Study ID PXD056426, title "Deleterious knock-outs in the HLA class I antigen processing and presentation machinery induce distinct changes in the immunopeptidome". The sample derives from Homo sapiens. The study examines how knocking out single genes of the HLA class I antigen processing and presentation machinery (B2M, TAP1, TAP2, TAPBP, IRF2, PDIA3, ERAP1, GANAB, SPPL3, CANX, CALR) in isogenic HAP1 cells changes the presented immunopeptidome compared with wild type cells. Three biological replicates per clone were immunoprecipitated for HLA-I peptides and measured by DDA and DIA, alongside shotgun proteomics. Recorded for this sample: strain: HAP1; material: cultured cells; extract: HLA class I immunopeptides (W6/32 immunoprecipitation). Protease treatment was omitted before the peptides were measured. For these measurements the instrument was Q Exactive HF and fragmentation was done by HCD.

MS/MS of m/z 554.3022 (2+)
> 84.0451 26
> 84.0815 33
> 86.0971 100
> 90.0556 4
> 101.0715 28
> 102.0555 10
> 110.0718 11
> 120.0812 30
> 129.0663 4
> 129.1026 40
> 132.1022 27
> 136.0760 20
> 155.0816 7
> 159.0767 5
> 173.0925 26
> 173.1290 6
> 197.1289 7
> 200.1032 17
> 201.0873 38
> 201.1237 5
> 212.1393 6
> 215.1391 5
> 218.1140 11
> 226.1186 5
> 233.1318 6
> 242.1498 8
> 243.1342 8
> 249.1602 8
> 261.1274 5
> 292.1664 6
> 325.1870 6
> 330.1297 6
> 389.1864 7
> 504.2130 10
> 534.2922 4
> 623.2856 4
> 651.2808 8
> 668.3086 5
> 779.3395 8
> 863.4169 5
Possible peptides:
1) AEELYKEIL, probability 0.75
2) none of these, probability 0.25
Neutral mass: 1106.590 Da
Peak identities: [(84.0451, "immonium E-H2O"), (84.0815, "immonium K-NH3"), (86.0971, "immonium L/I"), (102.0555, "immonium E"), (132.1022, "y1"), (136.0760, "immonium Y"), (173.0925, "a2"), (201.0873, "b2"), (330.1297, "b3"), (534.2922, "internal ELYK"), (863.4169, "b7")]